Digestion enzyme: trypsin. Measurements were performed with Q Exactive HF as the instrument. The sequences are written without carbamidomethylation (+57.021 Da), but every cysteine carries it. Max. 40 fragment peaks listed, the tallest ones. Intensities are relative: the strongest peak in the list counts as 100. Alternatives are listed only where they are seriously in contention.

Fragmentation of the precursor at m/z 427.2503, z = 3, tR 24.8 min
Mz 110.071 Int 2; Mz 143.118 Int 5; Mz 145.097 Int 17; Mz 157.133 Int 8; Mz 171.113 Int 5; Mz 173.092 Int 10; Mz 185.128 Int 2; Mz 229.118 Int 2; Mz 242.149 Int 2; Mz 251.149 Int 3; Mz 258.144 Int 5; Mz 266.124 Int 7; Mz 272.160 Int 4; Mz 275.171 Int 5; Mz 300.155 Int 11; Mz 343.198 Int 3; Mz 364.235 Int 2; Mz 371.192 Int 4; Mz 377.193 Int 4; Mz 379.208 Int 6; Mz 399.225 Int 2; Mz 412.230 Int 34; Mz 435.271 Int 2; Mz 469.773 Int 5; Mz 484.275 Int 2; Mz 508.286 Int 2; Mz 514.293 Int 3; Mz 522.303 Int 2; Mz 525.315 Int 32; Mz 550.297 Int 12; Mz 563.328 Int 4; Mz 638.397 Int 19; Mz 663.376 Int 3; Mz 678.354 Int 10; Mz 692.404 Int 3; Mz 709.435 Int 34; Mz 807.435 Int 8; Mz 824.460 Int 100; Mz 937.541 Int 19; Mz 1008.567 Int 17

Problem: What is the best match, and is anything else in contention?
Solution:
#1 TAVAIDAIIHQK - very high, 99%

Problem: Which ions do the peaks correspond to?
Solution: immonium H 110.071, int(AV-CO) 143.118, a2 145.097, int(AI-CO) 157.133, int(AV) 171.113, b2 173.092, int(AI) 185.128, int(ID) 229.118, int(AVA) 242.149, int(IH) 251.149, y2-NH3 258.144, int(HQ) 266.124, b3 272.160, y2 275.171, int(AID) 300.155, b4 343.198, int(IIH) 364.235, int(AIDA) 371.192, int(IHQ) 379.208, int(VAID) 399.225, y3 412.230, int(AIIH) 435.271, y4-NH3 508.286, y4 525.315, y5 638.397, y6-NH3 692.404, y6 709.435, y7-NH3 807.435, y7 824.460, y8 937.541